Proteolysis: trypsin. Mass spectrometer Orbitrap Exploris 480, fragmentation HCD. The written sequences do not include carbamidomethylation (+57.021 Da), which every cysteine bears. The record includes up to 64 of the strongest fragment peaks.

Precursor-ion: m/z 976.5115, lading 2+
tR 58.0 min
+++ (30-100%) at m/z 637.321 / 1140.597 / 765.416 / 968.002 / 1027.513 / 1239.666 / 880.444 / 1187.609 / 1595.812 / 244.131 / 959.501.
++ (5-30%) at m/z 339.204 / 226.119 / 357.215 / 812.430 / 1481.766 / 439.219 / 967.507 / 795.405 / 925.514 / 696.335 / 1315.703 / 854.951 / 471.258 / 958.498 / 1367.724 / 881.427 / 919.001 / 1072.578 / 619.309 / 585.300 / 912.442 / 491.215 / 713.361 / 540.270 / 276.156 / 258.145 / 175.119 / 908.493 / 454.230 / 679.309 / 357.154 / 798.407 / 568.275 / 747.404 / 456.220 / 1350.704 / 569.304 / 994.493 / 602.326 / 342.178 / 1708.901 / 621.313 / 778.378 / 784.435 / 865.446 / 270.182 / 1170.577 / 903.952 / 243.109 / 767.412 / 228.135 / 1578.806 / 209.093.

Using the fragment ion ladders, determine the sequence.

From precursor m/z 976.5115 and charge 2+, the neutral mass comes to 1951.008 Da.

y series, read from the C-terminus, starting from water plus a proton (19.018):
y2 276.156: +257.138 = a gap consistent with E + K, or R + T
y3 439.219: +163.063 = Y
y4 540.270: +101.051 = T
y5 637.321: +97.051 = P
y6 765.416: +128.095 = K
y7 880.444: +115.028 = D
y8 1027.513: +147.069 = F
y9 1140.597: +113.084 = L/I
y10 1239.666: +99.069 = V
y11 1367.724: +128.058 = Q
y12 1481.766: +114.042 = N
y13 1595.812: +114.046 = N
y14 1708.901: +113.089 = L/I
Gap from the last y ion to MH+: 243.11 = a gap consistent with D + K, or G + W, or R + S

b-ion ladder, read starting at the N-terminus, from a single proton (1.007):
b2 244.131: +243.124 = a gap consistent with D + K, or R + S
b3 357.215: +113.084 = L/I
b4 471.258: +114.043 = N
b5 585.300: +114.042 = N
b6 713.361: +128.061 = Q
b7 812.430: +99.069 = V
b8 925.514: +113.084 = L/I
b9 1072.578: +147.064 = F
b10 1187.609: +115.031 = D
b11 1315.703: +128.094 = K

From these steps alone: <gap 243.124>LNNQVLFDKPTY<gap 257.138>. Each L may be isoleucine.

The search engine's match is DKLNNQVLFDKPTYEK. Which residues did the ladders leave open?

- DK: calculated 243.122, observed 243.124
- EK: calculated 257.138, observed 257.138
The whole peptide comes to 1951.005 Da, against 1951.008 measured.

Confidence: 0.99
Annotation: 226.119 b2-H2O, 228.135 internal LN, 243.109 internal NQ, 244.131 b2, 258.145 y2-H2O, 276.156 y2, 339.204 b3-H2O, 342.178 internal LNN, 357.154 internal NNQ, 357.215 b3, 439.219 y3, 454.230 b4-NH3, 456.220 internal NNQV, 471.258 b4, 491.215 internal PTYE, 540.270 y4, 568.275 b5-NH3, 585.300 b5, 619.309 y5-H2O, 637.321 y5, 696.335 b6-NH3, 713.361 b6, 747.404 y6-H2O, 765.416 y6, 784.435 a7, 795.405 b7-NH3, 798.407 y13++, 812.430 b7, 854.951 y14++, 880.444 y7, 908.493 b8-NH3, 919.001 y15++, 925.514 b8, 967.507 parent-H2O++, 968.002 parent-NH3++, 1027.513 y8, 1072.578 b9, 1140.597 y9, 1170.577 b10-NH3, 1187.609 b10, 1239.666 y10, 1315.703 b11, 1350.704 y11-NH3, 1367.724 y11, 1481.766 y12, 1595.812 y13, 1708.901 y14